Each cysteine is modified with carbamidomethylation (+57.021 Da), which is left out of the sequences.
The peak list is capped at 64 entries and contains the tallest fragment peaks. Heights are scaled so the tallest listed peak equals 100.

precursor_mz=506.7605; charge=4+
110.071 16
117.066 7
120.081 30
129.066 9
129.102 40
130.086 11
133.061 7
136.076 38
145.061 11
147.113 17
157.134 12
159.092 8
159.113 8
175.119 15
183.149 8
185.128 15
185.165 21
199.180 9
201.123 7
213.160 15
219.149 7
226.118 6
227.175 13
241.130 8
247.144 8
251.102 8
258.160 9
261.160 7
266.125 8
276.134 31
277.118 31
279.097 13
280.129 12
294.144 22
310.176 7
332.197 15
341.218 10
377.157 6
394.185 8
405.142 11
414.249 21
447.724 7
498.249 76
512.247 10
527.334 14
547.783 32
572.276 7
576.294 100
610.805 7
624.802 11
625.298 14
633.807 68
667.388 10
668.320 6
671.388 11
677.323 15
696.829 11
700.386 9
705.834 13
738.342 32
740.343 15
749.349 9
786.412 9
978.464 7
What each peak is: 576.294 y10^2+, 498.249 y8^2+, 633.807 y11^2+, 136.076 imm(Y), 738.342 y6, 547.783 y9^2+, 185.165 int(VL-CO), 414.249 b3, 175.119 y1, 213.160 int(VL), 677.323 y12^2+, 740.343 y14-H2O^2+, 625.298 y11-NH3^2+, 527.334 b4, 705.834 y13^2+, 145.061 int(SG), 671.388 b6, 624.802 y11-H2O^2+, 696.829 y13-H2O^2+, 512.247 y4, 749.349 y14^2+, 251.102 int(YS), 159.092 imm(W), 447.724 y7^2+, 978.464 y8-NH3, 201.123 int(LS), 117.066 int(SG-CO), 668.320 y12-H2O^2+
Assignment: KWVLSGSN[+0.9840]GVTRPEYSSR - 99%
Modifications: deamidation on N8; Monoisotopic mass: 2023.0123 Da; Mass error: +0.3 ppm; Bond coverage: 12 of 17; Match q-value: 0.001; Protein: Thy-1 membrane glycoprotein (THY1, F6QMY2); Residues: 103-120; Neutral mass: 2023.013 Da; Residues the ladder does not order: K1-V3, P13-E14, Y15-S17

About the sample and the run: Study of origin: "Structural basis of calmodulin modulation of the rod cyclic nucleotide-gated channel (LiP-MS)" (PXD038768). The sample originates from Bos taurus. Rod outer segments in LiP buffer, calmodulin titration, 5 min proteinase K or water, boiled, deoxycholate, TCEP/iodoacetamide, trypsin/Lys-C, C18 cleanup; Easy-nLC 1200 C18 120 min gradient, Orbitrap Exploris 480, 41-window DIA; pooled DDA for library. Conditions of this sample: material: rod outer segment membranes. The proteins were cleaved with trypsin. Fragmentation was carried out by HCD, with Orbitrap Exploris 480 as the instrument.